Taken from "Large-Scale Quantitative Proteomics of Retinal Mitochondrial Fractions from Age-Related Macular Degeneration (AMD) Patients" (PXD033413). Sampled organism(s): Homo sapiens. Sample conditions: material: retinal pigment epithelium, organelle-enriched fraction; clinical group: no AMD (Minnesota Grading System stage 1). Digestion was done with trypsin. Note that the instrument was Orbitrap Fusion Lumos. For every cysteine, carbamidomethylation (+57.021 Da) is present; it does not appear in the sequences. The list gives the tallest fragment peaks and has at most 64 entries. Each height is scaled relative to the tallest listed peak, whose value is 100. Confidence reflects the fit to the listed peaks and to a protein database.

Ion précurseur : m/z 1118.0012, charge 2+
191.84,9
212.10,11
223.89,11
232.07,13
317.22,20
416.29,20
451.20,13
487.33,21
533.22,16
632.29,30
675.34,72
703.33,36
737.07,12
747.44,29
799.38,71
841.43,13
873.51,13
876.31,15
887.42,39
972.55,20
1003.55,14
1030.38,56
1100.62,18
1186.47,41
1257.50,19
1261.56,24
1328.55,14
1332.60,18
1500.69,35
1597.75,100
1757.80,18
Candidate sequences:
- ASTAFCPPAASSEAPDGPSSTAR (90%)
PTMs: only the fixed ones
Monoisotopic mass: 2233.9910 Da
Precursor mass error: -1.4 ppm
Matched intensity: 43%
Bonds covered: 6 of 22
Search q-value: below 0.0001
Protein's organism: Homo sapiens
Stretches of unproven order: A1-C6, P8-A9, S11-A14, P15-D16, G17-R23
Interpreted peaks:
191.84,9 = unknown
212.10,11 = unknown
223.89,11 = unknown
232.07,13 = unknown
317.22,20 = unknown
416.29,20 = unknown
451.20,13 = unknown
487.33,21 = unknown
533.22,16 = unknown
632.29,30 = unknown
675.34,72 = y(7)+
703.33,36 = unknown
737.07,12 = unknown
747.44,29 = unknown
799.38,71 = y(17)++
841.43,13 = unknown
873.51,13 = unknown
876.31,15 = unknown
887.42,39 = y(9)+
972.55,20 = unknown
1003.55,14 = unknown
1030.38,56 = unknown
1100.62,18 = unknown
1186.47,41 = unknown
1257.50,19 = unknown
1261.56,24 = y(13)+
1328.55,14 = unknown
1332.60,18 = y(14)+
1500.69,35 = y(16)+
1597.75,100 = y(17)+
1757.80,18 = unknown